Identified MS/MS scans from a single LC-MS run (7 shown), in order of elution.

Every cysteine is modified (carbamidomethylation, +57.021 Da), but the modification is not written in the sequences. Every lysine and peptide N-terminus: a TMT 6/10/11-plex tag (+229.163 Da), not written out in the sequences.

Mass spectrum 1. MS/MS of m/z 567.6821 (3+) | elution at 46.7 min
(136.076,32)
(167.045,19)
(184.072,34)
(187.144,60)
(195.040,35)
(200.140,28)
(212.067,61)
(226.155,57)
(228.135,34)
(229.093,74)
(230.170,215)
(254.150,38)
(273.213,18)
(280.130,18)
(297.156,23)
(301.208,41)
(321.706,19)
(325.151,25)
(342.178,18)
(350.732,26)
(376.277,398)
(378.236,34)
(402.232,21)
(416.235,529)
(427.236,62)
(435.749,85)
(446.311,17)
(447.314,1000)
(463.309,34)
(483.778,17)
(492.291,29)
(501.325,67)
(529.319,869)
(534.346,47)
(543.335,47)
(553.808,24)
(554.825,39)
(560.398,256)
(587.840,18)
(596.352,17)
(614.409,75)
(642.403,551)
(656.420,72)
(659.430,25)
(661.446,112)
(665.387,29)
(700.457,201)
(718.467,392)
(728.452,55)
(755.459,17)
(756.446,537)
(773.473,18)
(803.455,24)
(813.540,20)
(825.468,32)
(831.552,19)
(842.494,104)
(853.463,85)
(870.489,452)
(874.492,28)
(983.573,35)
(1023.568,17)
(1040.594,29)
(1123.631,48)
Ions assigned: 376.28 = y1; 447.31 = y2; 560.40 = y3; 661.45 = y4; 718.47 = y5; 831.55 = y6; 301.21 = b1; 416.24 = b2; 529.32 = b3; 642.40 = b4; 756.45 = b5; 870.49 = b6; 983.57 = b7; 1040.59 = b8; 700.46 = y5-18; 350.73 = y5-18(2+); 813.54 = y6-18; 853.46 = b6-17; 1023.57 = b8-17; 1123.63 = b9-18; 273.21 = a1; 501.33 = a3; 614.41 = a4; 728.45 = a5; 842.49 = a6; 200.14 = IN-28 internal; 228.14 = IN internal; 229.09 = NN internal; 342.18 = INN internal; 230.17 = whole tag
Proposed sequence: ADLINNLGTIAK (prob. 99%)
Calculated mass: 1700.0238 Da; Explained intensity: 85%

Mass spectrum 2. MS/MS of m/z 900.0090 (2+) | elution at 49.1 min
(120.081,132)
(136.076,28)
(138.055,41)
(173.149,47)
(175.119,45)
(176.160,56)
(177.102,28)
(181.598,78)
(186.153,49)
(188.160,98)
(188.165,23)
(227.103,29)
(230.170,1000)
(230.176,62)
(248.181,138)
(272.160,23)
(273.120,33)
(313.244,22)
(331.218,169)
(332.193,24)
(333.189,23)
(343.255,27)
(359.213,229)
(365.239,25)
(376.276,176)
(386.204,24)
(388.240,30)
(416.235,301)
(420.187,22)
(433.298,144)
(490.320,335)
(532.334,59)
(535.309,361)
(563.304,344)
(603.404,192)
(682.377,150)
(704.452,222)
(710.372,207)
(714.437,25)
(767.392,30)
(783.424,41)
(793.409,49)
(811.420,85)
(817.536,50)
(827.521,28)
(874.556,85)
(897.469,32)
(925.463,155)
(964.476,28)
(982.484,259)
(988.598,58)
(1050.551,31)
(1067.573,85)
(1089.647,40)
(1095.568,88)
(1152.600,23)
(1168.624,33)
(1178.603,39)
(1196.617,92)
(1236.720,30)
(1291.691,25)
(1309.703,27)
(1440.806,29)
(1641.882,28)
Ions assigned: 376.28 = y1; 433.30 = y2; 490.32 = y3; 603.40 = y4; 704.45 = y5; 817.54 = y6; 874.56 = y7; 988.60 = y8; 1089.65 = y9; 1236.72 = y10; 1440.81 = y12; 359.21 = b1; 416.24 = b2; 563.30 = b3; 710.37 = b4; 811.42 = b5; 925.46 = b6; 982.48 = b7; 1095.57 = b8; 1196.62 = b9; 1309.70 = b10; 793.41 = b5-18; 964.48 = b7-18; 1178.60 = b9-18; 1291.69 = b10-18; 331.22 = a1; 388.24 = a2; 535.31 = a3; 682.38 = a4; 783.42 = a5; 897.47 = a6; 1067.57 = a8; 1168.62 = a9; 272.16 = GLT internal; 273.12 = TNG internal; 386.20 = TNGL internal; 420.19 = FTNG internal; 120.08 = imm. F; 230.17 = whole tag
Proposed sequence: EGFFTNGLTLGGK (prob. 99%)
Calculated mass: 1798.0031 Da; Explained intensity: 84%

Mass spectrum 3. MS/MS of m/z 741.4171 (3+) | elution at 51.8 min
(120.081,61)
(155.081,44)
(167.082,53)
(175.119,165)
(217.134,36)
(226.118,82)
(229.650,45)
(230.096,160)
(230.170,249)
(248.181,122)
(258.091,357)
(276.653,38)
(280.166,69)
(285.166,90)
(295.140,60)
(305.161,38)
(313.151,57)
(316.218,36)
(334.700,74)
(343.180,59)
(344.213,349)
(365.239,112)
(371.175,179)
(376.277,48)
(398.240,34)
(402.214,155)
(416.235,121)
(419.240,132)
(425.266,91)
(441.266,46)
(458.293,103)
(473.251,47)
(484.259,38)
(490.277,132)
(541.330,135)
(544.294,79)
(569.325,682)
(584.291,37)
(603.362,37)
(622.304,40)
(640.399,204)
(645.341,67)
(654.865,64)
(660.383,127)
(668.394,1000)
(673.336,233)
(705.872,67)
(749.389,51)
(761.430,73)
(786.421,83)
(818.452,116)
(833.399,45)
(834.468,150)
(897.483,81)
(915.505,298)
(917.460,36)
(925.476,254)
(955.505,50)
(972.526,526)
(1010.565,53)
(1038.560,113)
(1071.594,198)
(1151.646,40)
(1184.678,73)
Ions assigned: 175.12 = y1; 419.24 = y3; 490.28 = y4; 603.36 = y5; 660.38 = y6; 761.43 = y7; 818.45 = y8; 915.51 = y9; 972.53 = y10; 1071.59 = y11; 1184.68 = y12; 344.21 = b1; 441.27 = b2; 569.33 = b3; 668.39 = b4; 925.48 = b6; 1038.56 = b7; 1151.65 = b8; 305.16 = y2-17; 402.21 = y3-17; 473.25 = y4-17; 955.51 = y10-17; 316.22 = a1; 541.33 = a3; 640.40 = a4; 897.48 = a6; 1010.57 = a7; 155.08 = GP internal; 226.12 = PQ internal; 230.10 = PC-28 internal; 258.09 = PC internal; 313.15 = GPGT internal; 371.18 = PCI internal; 484.26 = PCIL internal; 120.08 = imm. F; 230.17 = whole tag
Proposed sequence: NPQVPCILVGPGTGIAPFR (prob. 99%)
Calculated mass: 2221.2244 Da; Explained intensity: 75%

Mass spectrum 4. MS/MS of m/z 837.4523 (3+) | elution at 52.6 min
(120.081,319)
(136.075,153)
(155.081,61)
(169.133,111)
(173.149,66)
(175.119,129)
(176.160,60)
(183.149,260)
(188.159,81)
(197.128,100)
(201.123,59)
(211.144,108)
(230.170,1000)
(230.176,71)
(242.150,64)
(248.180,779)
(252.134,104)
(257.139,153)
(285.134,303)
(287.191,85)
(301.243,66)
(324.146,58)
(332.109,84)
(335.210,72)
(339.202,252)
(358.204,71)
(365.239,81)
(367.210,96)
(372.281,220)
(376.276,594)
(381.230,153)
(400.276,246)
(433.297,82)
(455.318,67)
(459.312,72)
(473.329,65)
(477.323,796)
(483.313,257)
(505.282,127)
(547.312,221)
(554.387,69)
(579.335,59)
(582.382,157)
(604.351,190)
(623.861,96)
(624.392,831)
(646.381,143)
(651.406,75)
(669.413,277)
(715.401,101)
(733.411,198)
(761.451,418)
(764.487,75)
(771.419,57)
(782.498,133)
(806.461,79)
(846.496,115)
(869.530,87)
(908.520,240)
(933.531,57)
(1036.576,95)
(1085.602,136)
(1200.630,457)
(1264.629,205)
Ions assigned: 376.28 = y1; 477.32 = y2; 624.39 = y3; 761.45 = y4; 381.23 = y4(2+); 908.52 = y5; 1036.58 = y6; 623.86 = y8(2+); 287.19 = b1; 400.28 = b2; 547.31 = b3; 646.38 = b4; 733.41 = b5; 846.50 = b6; 933.53 = b7; 1264.63 = b10; 459.31 = y2-18; 483.31 = b3-64; 582.38 = b4-64; 669.41 = b5-64; 715.40 = b5-18; 782.50 = b6-64; 869.53 = b7-64; 1085.60 = b9-64; 1200.63 = b10-64; 372.28 = a2; 183.15 = PL-28 internal; 201.12 = SL internal; 211.14 = PL internal; 242.15 = LQ internal; 257.14 = FH-28 internal; 285.13 = FH internal; 332.11 = TDD internal; 339.20 = PLQ internal; 120.08 = imm. F; 230.17 = whole tag
Proposed sequence: GLM[+15.9949]VSLSTDDPLQFHFTK (prob. 99%)
Calculated mass: 2509.3292 Da; Explained intensity: 74%

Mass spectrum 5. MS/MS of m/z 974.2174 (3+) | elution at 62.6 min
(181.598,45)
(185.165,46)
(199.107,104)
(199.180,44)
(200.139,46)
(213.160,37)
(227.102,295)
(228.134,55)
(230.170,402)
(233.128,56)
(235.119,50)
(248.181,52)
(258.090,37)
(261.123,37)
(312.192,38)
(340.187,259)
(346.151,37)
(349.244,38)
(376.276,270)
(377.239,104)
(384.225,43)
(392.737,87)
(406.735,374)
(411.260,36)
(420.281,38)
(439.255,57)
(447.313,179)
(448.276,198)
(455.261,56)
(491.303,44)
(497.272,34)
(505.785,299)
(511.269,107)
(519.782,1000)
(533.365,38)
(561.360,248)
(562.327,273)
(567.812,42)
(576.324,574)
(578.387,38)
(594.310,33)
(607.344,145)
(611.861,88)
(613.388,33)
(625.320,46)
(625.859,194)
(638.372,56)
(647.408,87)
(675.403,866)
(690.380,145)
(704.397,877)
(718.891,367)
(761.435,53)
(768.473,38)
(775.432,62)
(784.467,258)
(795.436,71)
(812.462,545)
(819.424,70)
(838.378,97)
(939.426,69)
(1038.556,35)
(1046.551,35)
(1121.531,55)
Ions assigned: 376.28 = y1; 447.31 = y2; 607.34 = y3; 704.40 = y4; 819.42 = y5; 1046.55 = y7; 377.24 = b1; 448.28 = b2; 561.36 = b3; 675.40 = b4; 812.46 = b5; 406.74 = b5(2+); 455.26 = b6(2+); 1038.56 = b7; 519.78 = b7(2+); 576.32 = b8(2+); 625.86 = b9(2+); 690.38 = b10(2+); 718.89 = b11(2+); 775.43 = b12(2+); 795.44 = b5-17; 511.27 = b7-17(2+); 567.81 = b8-17(2+); 349.24 = a1; 420.28 = a2; 533.37 = a3; 647.41 = a4; 784.47 = a5; 185.17 = LV-28 internal; 199.11 = PE-28 internal; 200.14 = LN-28 internal; 213.16 = LV internal; 227.10 = PE internal; 228.13 = LN internal; 235.12 = HP internal; 258.09 = PC internal; 340.19 = PEL internal; 439.26 = PELV internal; 625.32 = PELVEG internal; 230.17 = whole tag
Proposed sequence: FALNHPELVEGLVLINIDPCAK (prob. 99%)
Calculated mass: 2919.6298 Da; Explained intensity: 83%

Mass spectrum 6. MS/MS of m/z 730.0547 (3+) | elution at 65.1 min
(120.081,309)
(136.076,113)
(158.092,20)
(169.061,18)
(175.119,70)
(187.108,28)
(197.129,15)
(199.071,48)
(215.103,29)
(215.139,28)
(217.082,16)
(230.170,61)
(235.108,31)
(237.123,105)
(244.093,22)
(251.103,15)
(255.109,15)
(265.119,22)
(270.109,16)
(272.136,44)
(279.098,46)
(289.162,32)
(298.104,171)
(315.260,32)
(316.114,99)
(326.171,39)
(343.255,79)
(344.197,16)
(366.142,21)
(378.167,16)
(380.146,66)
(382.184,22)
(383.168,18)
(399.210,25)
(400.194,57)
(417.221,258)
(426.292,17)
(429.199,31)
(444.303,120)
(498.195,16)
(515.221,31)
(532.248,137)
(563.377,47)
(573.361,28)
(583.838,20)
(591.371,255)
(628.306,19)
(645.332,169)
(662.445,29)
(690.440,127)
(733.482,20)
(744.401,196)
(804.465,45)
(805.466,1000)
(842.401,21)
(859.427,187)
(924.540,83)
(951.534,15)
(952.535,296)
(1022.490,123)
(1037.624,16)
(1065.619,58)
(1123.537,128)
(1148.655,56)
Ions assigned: 175.12 = y1; 289.16 = y2; 417.22 = y3; 532.25 = y4; 645.33 = y5; 744.40 = y6; 859.43 = y7; 1022.49 = y8; 1123.54 = y9; 343.26 = b1; 444.30 = b2; 591.37 = b3; 690.44 = b4; 805.47 = b5; 952.54 = b6; 1065.62 = b7; 158.09 = y1-17; 272.14 = y2-17; 399.21 = y3-18; 400.19 = y3-17; 515.22 = y4-17; 628.31 = y5-17; 842.40 = y7-17; 426.29 = b2-18; 573.36 = b3-18; 1148.66 = b8-18; 315.26 = a1; 563.38 = a3; 662.45 = a4; 924.54 = a6; 1037.62 = a7; 187.11 = VD-28 internal; 197.13 = LT-18 internal; 215.10 = VD internal; 215.14 = LT internal; 237.12 = TY-28 internal; 244.09 = DQ internal; 251.10 = YD-28 internal; 265.12 = TY internal; 279.10 = YD internal; 378.17 = YDV internal; 380.15 = TYD internal; 120.08 = imm. F; 136.08 = imm. Y; 230.17 = whole tag
Proposed sequence: LTFVDFLTYDVLDQNR (prob. 99%)
Calculated mass: 2187.1415 Da; Explained intensity: 87%

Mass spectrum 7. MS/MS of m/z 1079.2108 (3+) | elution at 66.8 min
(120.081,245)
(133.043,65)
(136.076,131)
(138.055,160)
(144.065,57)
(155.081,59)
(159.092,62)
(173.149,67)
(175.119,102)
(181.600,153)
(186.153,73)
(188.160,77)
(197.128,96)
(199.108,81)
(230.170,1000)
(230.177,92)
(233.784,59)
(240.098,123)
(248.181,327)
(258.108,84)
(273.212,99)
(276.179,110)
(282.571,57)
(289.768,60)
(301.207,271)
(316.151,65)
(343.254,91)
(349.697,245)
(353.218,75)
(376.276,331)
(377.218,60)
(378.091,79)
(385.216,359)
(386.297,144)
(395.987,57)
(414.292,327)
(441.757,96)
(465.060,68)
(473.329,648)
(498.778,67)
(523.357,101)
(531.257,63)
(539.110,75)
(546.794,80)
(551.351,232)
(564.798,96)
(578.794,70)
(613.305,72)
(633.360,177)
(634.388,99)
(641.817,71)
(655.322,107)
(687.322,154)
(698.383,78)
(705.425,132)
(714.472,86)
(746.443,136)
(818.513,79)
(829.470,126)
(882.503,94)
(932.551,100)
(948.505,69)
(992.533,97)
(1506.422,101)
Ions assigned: 376.28 = y1; 473.33 = y2; 633.36 = y3; 746.44 = y4; 948.51 = y6; 301.21 = b1; 414.29 = b2; 551.35 = b3; 276.18 = b3(2+); 698.38 = b4; 349.70 = b4(2+); 385.22 = b5(2+); 882.50 = b6; 441.76 = b6(2+); 498.78 = b7(2+); 578.79 = b8(2+); 687.32 = b10(2+); 634.39 = b4-64; 705.43 = b5-64; 818.51 = b6-64; 932.55 = b7-64; 273.21 = a1; 386.30 = a2; 523.36 = a3; 240.10 = EQ-18 internal; 258.11 = EQ internal; 316.15 = ISD internal; 378.09 = CCG internal; 120.08 = imm. F; 133.04 = imm. C(cam); 230.17 = whole tag
Proposed sequence: AIHM[+15.9949]ALNCCGIAGGVEQFISDICPK (prob. 99%)
Calculated mass: 3234.6064 Da; Explained intensity: 66%

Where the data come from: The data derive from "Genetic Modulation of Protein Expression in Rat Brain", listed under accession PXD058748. Species: Rattus norvegicus. Conditions of this sample: material: whole brain. The proteins were cleaved with trypsin. Acquisition: HCD on Orbitrap Fusion.